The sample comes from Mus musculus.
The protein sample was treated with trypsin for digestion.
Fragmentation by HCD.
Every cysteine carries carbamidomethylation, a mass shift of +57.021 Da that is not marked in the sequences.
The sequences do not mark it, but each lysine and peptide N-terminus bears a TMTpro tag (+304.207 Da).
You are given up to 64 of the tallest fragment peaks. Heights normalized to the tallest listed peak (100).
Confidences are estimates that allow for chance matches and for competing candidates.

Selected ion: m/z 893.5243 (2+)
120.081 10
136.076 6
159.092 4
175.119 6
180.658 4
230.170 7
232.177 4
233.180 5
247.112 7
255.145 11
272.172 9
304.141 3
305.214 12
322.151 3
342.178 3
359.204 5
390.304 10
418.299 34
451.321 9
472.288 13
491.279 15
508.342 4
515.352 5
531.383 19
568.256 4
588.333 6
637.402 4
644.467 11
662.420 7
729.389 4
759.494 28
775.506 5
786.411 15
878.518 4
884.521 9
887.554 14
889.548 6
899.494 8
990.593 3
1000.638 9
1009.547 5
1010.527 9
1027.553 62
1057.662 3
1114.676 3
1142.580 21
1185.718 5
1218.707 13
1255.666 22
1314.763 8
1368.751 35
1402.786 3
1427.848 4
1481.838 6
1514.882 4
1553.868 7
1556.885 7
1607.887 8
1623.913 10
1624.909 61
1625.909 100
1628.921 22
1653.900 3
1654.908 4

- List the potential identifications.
  LLLDQLGGAELSPR 0.99

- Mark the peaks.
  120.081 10 unassigned
136.076 6 unassigned
159.092 4 unassigned
175.119 6 y1+
180.658 4 unassigned
230.170 7 unassigned
232.177 4 unassigned
233.180 5 unassigned
247.112 7 unassigned
255.145 11 y2-NH3+
272.172 9 y2+
304.141 3 unassigned
305.214 12 cleaved tag
322.151 3 unassigned
342.178 3 y3-NH3+
359.204 5 y3+
390.304 10 a1+
418.299 34 b1+
451.321 9 unassigned
472.288 13 y4+
491.279 15 unassigned
508.342 4 unassigned
515.352 5 unassigned
531.383 19 b2+
568.256 4 unassigned
588.333 6 unassigned
637.402 4 unassigned
644.467 11 b3+
662.420 7 unassigned
729.389 4 y7+
759.494 28 b4+
775.506 5 unassigned
786.411 15 y8+
878.518 4 unassigned
884.521 9 precursor-H2O++
887.554 14 b5+
889.548 6 unassigned
899.494 8 y9+
990.593 3 unassigned
1000.638 9 b6+
1009.547 5 y10-H2O+
1010.527 9 y10-NH3+
1027.553 62 y10+
1057.662 3 b7+
1114.676 3 b8+
1142.580 21 y11+
1185.718 5 b9+
1218.707 13 unassigned
1255.666 22 y12+
1314.763 8 b10+
1368.751 35 y13+
1402.786 3 unassigned
1427.848 4 b11+
1481.838 6 unassigned
1514.882 4 b12+
1553.868 7 unassigned
1556.885 7 unassigned
1607.887 8 unassigned
1623.913 10 unassigned
1624.909 61 unassigned
1625.909 100 unassigned
1628.921 22 unassigned
1653.900 3 unassigned
1654.908 4 unassigned

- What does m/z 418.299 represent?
  The signal at m/z 418.299 is annotated b1+: the first residue (L), charge 1+.

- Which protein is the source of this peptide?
  Lysosomal-trafficking regulator (Lyst, G5E8Q0), residues 618 to 631.